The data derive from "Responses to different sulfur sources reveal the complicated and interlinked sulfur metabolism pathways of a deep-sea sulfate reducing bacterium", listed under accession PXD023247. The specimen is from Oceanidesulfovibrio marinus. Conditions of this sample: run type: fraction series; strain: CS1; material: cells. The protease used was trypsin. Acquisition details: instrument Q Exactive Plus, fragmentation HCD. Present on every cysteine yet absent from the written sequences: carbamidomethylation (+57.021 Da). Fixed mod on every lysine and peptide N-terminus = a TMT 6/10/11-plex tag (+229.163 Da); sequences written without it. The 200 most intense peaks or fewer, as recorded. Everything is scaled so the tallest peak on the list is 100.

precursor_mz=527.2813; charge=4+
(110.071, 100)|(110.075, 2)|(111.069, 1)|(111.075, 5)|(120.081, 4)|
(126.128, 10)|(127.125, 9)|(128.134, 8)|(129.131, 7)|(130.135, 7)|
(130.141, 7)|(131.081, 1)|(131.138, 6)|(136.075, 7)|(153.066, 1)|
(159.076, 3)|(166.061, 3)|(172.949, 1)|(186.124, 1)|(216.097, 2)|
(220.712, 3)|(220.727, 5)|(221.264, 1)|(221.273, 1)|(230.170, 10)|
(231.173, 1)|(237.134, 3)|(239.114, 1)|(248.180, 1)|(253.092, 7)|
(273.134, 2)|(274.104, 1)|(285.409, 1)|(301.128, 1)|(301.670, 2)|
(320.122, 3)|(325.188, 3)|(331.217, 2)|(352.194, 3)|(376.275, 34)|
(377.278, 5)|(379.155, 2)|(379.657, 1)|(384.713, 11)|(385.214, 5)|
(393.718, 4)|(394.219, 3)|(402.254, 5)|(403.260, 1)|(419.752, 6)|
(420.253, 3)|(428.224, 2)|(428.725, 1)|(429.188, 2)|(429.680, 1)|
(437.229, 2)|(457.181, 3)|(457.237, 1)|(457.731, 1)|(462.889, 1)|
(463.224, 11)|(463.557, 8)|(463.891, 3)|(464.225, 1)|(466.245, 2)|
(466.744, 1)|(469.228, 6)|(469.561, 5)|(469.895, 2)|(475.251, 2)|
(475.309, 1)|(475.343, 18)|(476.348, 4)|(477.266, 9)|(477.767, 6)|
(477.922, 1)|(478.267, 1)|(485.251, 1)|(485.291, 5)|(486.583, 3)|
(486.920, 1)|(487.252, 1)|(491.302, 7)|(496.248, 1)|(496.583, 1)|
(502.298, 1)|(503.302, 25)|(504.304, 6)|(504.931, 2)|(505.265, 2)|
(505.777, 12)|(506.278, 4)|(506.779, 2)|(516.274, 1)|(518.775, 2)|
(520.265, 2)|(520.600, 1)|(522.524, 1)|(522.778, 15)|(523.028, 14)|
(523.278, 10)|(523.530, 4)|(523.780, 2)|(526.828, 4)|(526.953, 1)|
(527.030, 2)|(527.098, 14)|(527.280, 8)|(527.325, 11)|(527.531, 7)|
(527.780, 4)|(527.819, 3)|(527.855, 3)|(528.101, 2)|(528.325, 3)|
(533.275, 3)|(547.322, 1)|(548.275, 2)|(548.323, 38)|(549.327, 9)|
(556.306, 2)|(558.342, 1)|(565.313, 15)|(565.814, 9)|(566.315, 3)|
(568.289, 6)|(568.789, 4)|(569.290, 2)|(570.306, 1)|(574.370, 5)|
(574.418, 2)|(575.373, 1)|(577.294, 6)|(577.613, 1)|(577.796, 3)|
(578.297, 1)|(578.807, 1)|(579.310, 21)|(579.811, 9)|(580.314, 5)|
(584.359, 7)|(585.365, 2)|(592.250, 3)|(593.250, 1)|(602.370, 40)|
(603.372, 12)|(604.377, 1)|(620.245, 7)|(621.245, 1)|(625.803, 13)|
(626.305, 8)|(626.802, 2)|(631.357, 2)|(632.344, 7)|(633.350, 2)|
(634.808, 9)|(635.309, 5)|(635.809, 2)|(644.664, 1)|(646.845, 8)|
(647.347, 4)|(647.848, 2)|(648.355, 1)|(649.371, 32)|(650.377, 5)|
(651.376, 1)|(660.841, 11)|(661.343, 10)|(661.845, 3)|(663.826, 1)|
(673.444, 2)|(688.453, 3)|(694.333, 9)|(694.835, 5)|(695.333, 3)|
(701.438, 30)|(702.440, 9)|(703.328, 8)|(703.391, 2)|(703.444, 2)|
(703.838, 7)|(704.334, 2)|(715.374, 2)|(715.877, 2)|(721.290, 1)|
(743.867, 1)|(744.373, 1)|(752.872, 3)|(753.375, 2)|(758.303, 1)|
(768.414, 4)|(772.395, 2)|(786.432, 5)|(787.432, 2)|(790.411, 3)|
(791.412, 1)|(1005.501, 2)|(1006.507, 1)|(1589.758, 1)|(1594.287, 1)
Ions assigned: 110.071: immonium H; 602.370: b4; 548.323: y3; 376.275: y1; 649.371: y4; 701.438: b5; 503.302: b3; 579.310: b9(2+); 522.778: precursor-H2O(4+); 523.028: precursor-NH3(4+); 625.803: y9-H2O(2+); 603.372: b4 isotope; 505.777: b8(2+); 384.713: y5-H2O(2+); 660.841: b10(2+); 230.170: cleaved tag; 661.343: b10(2+) isotope; 523.278: precursor-NH3(4+) isotope; 126.128: reporter; 579.811: b9(2+) isotope; 694.333: y10-H2O(2+); 634.808: y9(2+); 549.327: y3 isotope; 477.266: b7(2+); 702.440: b5 isotope; 127.125: reporter; 626.305: y9-H2O(2+) isotope; 128.134: reporter; 527.280: precursor(4+); 527.531: precursor(4+) isotope; 253.092: int(HD); 632.344: y4-NH3; 130.141: reporter; 491.302: y2; 136.075: immonium Y; 584.359: b4-H2O; 129.131: reporter; 130.135: reporter; 568.289: y8-H2O(2+); 419.752: b6(2+); 131.138: reporter; 504.304: b3 isotope; 469.228: y10(3+); 577.294: y8(2+); 477.767: b7(2+) isotope; 485.291: b3-H2O; 650.377: y4 isotope; 786.432: y5; 635.309: y9(2+) isotope; 377.278: y1 isotope; 402.254: b2; 694.835: y10-H2O(2+) isotope; 385.214: y5-H2O(2+) isotope; 469.561: y10(3+) isotope; 580.314: b9(2+) 2nd isotope; 111.075: immonium H isotope; 393.718: y5(2+); 568.789: y8-H2O(2+) isotope; 506.278: b8(2+) isotope; 527.780: precursor(4+) 2nd isotope; 768.414: y5-H2O; 523.530: precursor-NH3(4+) 2nd isotope; 120.081: immonium F; 752.872: y11(2+); 325.188: y4(2+); 577.796: y8(2+) isotope; 420.253: b6(2+) isotope; 695.333: y10-H2O(2+) 2nd isotope; 394.219: y5(2+) isotope; 237.134: int(VH); 457.181: int(HDGF); 661.845: b10(2+) 2nd isotope; 159.076: int(TG); 486.583: b11(3+); 320.122: int(DGF); 635.809: y9(2+) 2nd isotope; 626.802: y9-H2O(2+) 2nd isotope; 506.779: b8(2+) 2nd isotope; 787.432: y5 isotope; 466.245: y6-H2O(2+); 673.444: a5; 331.217: b1; 520.265: b12(3+); 475.251: y6(2+); 633.350: y4-NH3 isotope; 523.780: precursor-NH3(4+) 3rd isotope; 703.444: b5 2nd isotope; 273.134: int(YH-CO); 569.290: y8-H2O(2+) 2nd isotope; 585.365: b4-H2O isotope; 753.375: y11(2+) isotope; 469.895: y10(3+) 2nd isotope; 631.357: y4-H2O; 466.744: y6-H2O(2+) isotope; 301.128: int(YH); 651.376: y4 2nd isotope; 577.613: b14(3+); 131.081: int(TG-CO); 520.600: b12(3+) isotope; 744.373: y11-H2O(2+) isotope; 604.377: b4 2nd isotope; 274.104: int(TGD); 487.252: b11(3+) 2nd isotope; 475.309: a3; 486.920: b11(3+) isotope; 578.297: y8(2+) 2nd isotope; 743.867: y11-H2O(2+); 239.114: int(HT); 478.267: b7(2+) 2nd isotope; 570.306: b9-H2O(2+); 231.173: cleaved tag isotope; 403.260: b2 isotope
Putative IDs:
- TATVVHDGFYHTGDK (99%)
Modifications: only the fixed ones
Chemical formula: C89[13C]8H146N22[15N]2O28
Precursor error: +0.6 ppm
Explained intensity: 76%
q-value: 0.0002